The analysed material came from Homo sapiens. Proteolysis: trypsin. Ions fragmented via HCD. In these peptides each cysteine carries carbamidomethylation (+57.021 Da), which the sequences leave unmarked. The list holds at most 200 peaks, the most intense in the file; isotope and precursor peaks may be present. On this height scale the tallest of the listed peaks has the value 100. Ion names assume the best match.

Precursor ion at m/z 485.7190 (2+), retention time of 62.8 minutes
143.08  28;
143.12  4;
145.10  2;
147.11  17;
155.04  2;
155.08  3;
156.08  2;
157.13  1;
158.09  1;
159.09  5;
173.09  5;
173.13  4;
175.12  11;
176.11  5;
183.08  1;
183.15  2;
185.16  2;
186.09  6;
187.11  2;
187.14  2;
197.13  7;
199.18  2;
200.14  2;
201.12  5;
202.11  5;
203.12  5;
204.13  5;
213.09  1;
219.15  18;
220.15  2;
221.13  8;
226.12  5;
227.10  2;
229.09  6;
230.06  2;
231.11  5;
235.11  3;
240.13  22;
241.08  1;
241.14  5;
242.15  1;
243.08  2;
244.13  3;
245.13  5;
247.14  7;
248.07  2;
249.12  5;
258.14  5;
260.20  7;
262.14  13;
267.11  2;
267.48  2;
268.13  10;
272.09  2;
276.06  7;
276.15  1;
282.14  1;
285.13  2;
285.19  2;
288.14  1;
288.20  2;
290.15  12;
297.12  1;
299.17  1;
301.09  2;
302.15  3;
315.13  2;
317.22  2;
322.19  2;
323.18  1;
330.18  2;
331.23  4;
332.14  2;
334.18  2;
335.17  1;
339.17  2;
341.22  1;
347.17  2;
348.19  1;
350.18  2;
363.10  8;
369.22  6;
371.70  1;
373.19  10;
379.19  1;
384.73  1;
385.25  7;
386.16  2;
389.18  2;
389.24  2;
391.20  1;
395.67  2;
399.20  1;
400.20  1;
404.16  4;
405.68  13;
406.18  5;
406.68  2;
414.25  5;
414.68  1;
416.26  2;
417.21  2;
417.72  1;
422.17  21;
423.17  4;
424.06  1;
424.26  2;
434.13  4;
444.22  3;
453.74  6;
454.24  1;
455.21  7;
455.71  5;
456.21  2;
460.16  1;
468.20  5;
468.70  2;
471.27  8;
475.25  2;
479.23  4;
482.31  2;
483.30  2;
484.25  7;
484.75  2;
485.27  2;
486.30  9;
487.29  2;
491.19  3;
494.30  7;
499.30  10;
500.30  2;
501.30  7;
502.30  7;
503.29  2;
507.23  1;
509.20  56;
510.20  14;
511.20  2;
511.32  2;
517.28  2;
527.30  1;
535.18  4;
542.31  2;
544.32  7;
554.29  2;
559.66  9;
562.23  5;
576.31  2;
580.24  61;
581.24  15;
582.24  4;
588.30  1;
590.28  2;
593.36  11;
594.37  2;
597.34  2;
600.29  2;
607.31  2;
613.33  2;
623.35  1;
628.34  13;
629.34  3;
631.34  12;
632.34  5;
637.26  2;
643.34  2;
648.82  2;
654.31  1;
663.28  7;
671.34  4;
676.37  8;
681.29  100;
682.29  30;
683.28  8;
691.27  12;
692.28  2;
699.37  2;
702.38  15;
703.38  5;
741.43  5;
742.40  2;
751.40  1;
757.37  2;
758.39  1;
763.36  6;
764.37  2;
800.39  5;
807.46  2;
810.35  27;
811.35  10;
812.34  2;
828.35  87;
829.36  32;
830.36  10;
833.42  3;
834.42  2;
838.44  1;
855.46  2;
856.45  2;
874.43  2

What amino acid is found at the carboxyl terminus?
K, lysine.

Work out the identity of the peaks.
ion	m/z
y6	681.29
y7	828.35
y5	580.24
y4	509.20
y7 M+1	829.36
y6 M+1	682.29
b1	143.08
y7-H2O	810.35
y3	422.17
y1	147.11
y5 M+1	581.24
y4 M+1	510.20
y7-H2O^2+	405.68
y2	262.14
b2	290.15
b3-H2O	373.19
y7 M+2	830.36
y7-H2O M+1	811.35
internal FT-CO	221.13
internal SCD	363.10
internal CD	276.06
y6-H2O	663.28
internal FT-H2O	231.11
internal TA	173.09
internal FT	249.12
y7-H2O^2+ M+1	406.18
y5-H2O	562.23
internal ASCD	434.13
y3 M+1	423.17
y3-H2O	404.16
internal TA-H2O	155.08
y2-H2O	244.13
y4-H2O	491.19
b4-H2O	444.22
internal SC	248.07
y7-H2O M+2	812.34
y6-H2O^2+	332.14
y7-H2O^2+ M+2	406.68
internal TA-CO	145.10
internal SC-H2O	230.06
y7^2+	414.68
b3	391.20

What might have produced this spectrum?
* [+43.0058]-VFTASCDK (99%)

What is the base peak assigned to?
Ion: y6. m/z: 681.29. Corresponds to the last 6 residues (TASCDK), charge 1+.

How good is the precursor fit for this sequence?
The error is +0.9 ppm, given a calculated m/z of 485.7186.